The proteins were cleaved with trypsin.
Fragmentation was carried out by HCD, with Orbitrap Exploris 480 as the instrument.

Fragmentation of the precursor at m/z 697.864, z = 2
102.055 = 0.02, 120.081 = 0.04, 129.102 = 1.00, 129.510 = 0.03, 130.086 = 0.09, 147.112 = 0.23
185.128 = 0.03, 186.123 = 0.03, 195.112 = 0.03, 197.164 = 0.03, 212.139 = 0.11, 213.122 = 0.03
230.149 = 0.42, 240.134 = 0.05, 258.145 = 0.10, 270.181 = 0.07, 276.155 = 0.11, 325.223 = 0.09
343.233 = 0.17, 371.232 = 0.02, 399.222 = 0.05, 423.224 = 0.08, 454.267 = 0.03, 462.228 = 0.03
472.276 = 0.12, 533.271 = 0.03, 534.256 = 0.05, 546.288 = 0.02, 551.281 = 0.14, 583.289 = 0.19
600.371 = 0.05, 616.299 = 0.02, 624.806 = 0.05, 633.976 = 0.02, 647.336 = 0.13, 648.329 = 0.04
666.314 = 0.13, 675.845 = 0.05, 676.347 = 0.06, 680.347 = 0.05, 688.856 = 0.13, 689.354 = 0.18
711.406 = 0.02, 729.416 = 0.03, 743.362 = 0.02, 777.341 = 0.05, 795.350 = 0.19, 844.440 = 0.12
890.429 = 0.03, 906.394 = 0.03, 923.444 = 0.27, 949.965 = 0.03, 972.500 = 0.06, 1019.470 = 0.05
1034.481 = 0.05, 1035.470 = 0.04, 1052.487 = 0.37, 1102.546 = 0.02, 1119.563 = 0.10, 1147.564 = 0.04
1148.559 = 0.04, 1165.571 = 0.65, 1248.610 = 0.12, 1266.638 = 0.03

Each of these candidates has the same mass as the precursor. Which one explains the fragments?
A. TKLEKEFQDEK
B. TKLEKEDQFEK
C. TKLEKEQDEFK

B
Compare the matched b and y ions: 18 for A, 22 for B and 19 for C.

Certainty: confident
Matched peaks:
147.112,y1
276.155,y2
423.224,y3
551.281,y4
666.314,y5
795.350,y6
923.444,y7
462.228,y7(2+)
1052.487,y8
1165.571,y9
583.289,y9(2+)
647.336,y10(2+)
230.149,b2
343.233,b3
472.276,b4
600.371,b5
729.416,b6
844.440,b7
972.500,b8
1119.563,b9
1248.610,b10
624.806,b10(2+)
129.102,y1-H2O
130.086,y1-NH3
258.145,y2-H2O
533.271,y4-H2O
534.256,y4-NH3
777.341,y6-H2O
1034.481,y8-H2O
1035.470,y8-NH3
1147.564,y9-H2O
212.139,b2-H2O
213.122,b2-NH3
325.223,b3-H2O
454.267,b4-H2O
711.406,b6-H2O
1102.546,b9-NH3
616.299,b10-NH3(2+)
688.856,precursor-H2O(2+)
689.354,precursor-NH3(2+)
102.055,Imm-E
120.081,Imm-F
1148.559,y9-H2O isotope